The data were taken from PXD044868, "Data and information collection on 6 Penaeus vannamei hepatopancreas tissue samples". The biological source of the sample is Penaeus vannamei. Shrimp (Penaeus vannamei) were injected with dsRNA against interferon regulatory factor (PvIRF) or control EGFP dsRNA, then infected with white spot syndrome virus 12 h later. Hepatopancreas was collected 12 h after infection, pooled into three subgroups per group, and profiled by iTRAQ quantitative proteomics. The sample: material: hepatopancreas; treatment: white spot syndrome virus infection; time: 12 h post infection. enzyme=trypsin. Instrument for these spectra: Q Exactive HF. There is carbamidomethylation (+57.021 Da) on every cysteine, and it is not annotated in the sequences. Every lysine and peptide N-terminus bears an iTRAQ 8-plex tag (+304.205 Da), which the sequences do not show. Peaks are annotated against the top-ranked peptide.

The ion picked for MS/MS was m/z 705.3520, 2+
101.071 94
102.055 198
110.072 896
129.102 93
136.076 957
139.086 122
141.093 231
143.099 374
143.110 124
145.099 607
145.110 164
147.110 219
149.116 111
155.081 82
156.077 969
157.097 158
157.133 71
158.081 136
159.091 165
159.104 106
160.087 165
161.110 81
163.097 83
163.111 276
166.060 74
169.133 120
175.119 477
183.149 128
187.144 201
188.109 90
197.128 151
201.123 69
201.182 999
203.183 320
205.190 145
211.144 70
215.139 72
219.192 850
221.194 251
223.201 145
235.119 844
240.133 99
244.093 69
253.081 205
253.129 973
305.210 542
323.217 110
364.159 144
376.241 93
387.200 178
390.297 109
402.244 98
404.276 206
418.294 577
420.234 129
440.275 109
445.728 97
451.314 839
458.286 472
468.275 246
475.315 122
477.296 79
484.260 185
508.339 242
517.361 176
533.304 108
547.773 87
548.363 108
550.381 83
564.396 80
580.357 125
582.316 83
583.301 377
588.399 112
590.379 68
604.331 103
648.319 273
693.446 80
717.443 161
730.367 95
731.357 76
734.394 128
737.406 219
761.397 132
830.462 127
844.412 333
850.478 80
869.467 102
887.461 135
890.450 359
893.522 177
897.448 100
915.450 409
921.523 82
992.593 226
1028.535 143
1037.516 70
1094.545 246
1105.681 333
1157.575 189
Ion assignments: 156.077 = y1, 253.129 = y2, 468.275 = b1, 583.301 = b2, 730.367 = b3, 844.412 = b4, 915.450 = b5, 1028.535 = b6, 1157.575 = b7, 235.119 = y2-H2O, 364.159 = y3-H2O, 887.461 = a5, 102.055 = Imm-E, 110.072 = Imm-H, 136.076 = Imm-Y, 305.210 = cleaved tag
Potential peptides:
1) YDFNALEPH - 99%
Modifications: only the fixed ones
Formula: C58[13C]7H92N15[15N]O19
Monoisotopic mass: 1408.6930 Da
Backbone bonds with an ion: 8 of 8